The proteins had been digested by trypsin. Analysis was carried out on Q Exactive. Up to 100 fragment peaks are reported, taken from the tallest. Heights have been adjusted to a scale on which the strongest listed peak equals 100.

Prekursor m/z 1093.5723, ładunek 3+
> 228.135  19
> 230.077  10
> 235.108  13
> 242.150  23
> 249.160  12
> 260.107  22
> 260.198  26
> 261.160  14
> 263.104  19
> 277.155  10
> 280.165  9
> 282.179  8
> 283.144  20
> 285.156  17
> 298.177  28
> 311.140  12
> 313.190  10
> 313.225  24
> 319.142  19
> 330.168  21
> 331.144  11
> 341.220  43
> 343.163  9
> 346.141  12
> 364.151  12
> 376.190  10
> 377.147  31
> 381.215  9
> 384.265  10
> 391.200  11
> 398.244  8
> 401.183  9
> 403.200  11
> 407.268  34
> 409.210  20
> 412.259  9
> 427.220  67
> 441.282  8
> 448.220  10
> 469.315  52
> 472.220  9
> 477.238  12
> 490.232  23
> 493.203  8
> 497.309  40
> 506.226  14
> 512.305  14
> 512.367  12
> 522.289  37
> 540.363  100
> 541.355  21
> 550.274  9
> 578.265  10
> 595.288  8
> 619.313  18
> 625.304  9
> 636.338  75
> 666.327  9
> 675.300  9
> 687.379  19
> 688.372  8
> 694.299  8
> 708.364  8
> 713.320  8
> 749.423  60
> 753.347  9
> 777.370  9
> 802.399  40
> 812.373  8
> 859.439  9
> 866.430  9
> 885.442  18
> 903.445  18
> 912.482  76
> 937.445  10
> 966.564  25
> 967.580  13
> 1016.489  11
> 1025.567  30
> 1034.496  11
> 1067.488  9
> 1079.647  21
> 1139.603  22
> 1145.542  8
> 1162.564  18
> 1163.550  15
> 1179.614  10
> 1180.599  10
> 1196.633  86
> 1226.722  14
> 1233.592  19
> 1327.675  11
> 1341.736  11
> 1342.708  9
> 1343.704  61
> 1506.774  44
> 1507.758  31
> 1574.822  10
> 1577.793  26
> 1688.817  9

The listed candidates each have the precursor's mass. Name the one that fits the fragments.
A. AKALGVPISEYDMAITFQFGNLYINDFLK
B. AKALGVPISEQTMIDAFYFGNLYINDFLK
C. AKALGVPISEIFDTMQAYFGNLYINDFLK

Candidate C. Matching b and y ions: 13 for A, 14 for B and 18 for C.

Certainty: very strong
Peaks accounted for: 242.15 [ALG internal]; 260.20 [y2]; 280.17 [PIS-H2O internal]; 285.16 [GNL internal]; 298.18 [PIS internal]; 313.23 [KAL internal]; 319.14 [FGN internal]; 330.17 [ISE internal]; 331.14 [MQA internal]; 341.22 [ALGV internal]; 343.16 [IND internal]; 346.14 [FDT-H2O internal]; 364.15 [FDT internal]; 376.19 [IFD internal]; 377.15 [NDF internal]; 384.27 [b4]; 391.20 [NLY internal]; 407.27 [y3]; 427.22 [PISE internal]; 441.28 [b5]; 448.22 [GNLY internal]; 477.24 [SEIF internal]; 490.23 [INDF internal]; 506.23 [YIND internal]; 522.29 [y4]; 619.31 [y5-NH3]; 636.34 [y5]; 749.42 [y6]; 912.48 [y7]; 966.56 [b10]; 1025.57 [y8]; 1079.65 [b11]; 1139.60 [y9]; 1179.61 [y10-NH3]; 1196.63 [y10]; 1226.72 [b12]; 1341.74 [b13]; 1343.70 [y11]; 1506.77 [y12]; 1577.79 [y13]; 1688.82 [y14-NH3]